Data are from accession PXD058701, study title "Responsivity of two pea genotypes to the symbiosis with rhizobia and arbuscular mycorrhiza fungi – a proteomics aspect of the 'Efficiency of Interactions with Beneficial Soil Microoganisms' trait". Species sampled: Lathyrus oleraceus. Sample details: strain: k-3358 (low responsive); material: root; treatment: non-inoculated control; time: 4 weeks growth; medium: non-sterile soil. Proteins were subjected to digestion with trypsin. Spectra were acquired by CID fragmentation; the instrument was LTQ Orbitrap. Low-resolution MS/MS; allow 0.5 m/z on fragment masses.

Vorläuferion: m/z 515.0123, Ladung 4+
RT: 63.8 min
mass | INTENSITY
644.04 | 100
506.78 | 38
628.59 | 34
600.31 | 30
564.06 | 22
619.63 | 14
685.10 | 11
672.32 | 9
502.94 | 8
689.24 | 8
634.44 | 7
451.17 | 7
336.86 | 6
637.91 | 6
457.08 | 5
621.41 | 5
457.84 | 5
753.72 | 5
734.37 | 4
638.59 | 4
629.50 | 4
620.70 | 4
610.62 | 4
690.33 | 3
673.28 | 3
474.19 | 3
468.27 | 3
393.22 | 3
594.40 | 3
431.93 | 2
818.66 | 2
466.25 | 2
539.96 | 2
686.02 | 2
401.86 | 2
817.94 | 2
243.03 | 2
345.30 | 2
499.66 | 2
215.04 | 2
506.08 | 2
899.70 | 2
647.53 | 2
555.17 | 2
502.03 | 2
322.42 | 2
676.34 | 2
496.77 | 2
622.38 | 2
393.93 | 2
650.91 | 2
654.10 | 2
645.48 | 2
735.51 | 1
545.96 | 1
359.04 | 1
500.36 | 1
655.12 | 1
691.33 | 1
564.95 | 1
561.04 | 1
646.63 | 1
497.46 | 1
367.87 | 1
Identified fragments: 621.41: y5 | 734.37: y6 | 564.06: y9++ | 685.10: y11++ | 502.94: y12+++ | 817.94: y13++ | 600.31: y14+++ | 644.04: y15+++ | 689.24: b5 | 401.86: b6++ | 466.25: b7++ | 243.03: b2-NH3 | 672.32: b5-NH3 | 619.63: y10-H2O++ or y10-NH3++ | 628.59: y10++ or b15+++ | 622.38: y5 isotope | 673.28: b5-NH3 isotope | 690.33: b5 isotope | 735.51: y6 isotope
Proposed sequence: KMYEHIETYKLNGQFR
Est. probability: 99%
Mass error: +0.0 ppm
Cleavages seen: 9 of 15
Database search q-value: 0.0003
Residues whose order the peaks leave open: T8-K10, N12-R16